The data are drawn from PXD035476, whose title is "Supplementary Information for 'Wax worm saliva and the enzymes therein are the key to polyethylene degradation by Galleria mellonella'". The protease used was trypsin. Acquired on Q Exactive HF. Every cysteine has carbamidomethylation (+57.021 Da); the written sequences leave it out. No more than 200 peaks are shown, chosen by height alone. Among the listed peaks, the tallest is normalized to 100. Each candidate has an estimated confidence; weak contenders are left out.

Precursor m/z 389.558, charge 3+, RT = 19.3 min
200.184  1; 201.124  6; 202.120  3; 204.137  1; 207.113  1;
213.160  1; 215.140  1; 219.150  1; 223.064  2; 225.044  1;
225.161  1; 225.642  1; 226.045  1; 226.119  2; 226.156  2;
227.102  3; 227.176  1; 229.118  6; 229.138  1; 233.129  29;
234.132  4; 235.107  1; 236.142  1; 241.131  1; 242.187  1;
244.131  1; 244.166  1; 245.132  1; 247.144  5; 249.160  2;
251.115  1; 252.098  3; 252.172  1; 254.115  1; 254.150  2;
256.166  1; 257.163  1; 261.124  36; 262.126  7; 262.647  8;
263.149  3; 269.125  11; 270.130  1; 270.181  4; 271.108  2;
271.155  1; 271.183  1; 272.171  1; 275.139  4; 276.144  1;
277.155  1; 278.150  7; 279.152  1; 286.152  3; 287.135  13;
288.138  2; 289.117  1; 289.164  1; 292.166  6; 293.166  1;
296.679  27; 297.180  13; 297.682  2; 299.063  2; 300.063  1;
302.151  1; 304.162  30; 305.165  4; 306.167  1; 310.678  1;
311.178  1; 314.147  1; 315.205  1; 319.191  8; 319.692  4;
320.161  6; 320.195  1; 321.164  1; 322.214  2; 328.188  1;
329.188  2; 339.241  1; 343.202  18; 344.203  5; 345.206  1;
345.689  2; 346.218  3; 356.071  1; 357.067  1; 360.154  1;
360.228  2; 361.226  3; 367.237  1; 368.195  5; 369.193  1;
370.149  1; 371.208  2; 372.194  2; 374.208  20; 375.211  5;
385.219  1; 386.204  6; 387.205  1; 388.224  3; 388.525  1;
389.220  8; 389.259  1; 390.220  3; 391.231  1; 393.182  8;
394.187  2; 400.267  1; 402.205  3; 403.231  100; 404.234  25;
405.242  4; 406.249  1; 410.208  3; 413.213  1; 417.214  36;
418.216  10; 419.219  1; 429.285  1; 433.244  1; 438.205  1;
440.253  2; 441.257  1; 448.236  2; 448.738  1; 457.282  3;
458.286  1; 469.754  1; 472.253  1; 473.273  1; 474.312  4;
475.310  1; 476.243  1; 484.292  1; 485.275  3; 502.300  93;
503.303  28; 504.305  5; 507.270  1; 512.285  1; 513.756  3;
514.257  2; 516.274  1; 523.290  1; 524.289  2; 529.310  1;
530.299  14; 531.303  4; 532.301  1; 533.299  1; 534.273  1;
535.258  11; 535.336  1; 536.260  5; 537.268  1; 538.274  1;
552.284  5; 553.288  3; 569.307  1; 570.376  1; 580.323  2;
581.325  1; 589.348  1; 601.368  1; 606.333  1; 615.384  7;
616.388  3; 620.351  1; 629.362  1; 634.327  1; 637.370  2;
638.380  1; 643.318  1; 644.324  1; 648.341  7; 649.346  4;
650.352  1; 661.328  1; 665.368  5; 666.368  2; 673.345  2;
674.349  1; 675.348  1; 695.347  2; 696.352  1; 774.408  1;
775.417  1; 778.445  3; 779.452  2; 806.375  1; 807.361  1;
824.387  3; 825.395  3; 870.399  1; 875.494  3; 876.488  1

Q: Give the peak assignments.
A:
mz,ion
201.124,internal VE-28
202.120,y3^2+
213.160,internal IV
226.156,internal KP
229.118,internal VE
233.129,internal PY-28
234.132,internal PY-28 M+1
249.160,internal YI-28
261.124,internal PY
262.126,internal PY M+1
275.139,b2-17
276.144,b2-17 M+1
277.155,internal YI
286.152,y2-18
287.135,y2-17
288.138,y2-17 M+1
292.166,b2
293.166,b2 M+1
304.162,y2
305.165,y2 M+1
306.167,y2 M+2
328.188,internal VVE
361.226,a3
371.208,b3-18
372.194,b3-17
374.208,b6-17^2+
385.219,y3-18
386.204,y3-17
387.205,y3-17 M+1
389.220,internal KPY
390.220,internal KPY M+1
403.231,y3
404.234,y3 M+1
473.273,internal PYIV
484.292,y4-18
485.275,y4-17
502.300,y4
503.303,y4 M+1
504.305,y4 M+2
524.289,a4
534.273,b4-18
535.258,b4-17
536.260,b4-17 M+1
537.268,b4-17 M+2
538.274,b4-17 M+3
552.284,b4
553.288,b4 M+1
615.384,y5
616.388,y5 M+1
637.370,a5
638.380,a5 M+1
648.341,b5-17
649.346,b5-17 M+1
650.352,b5-17 M+2
665.368,b5
666.368,b5 M+1
778.445,y6
779.452,y6 M+1
875.494,y7

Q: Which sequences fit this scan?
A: YKPYIVVER (0.99)

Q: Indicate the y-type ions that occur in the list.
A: y2, y3, y4, y5, y6 and y7.

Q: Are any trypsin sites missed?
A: None were missed.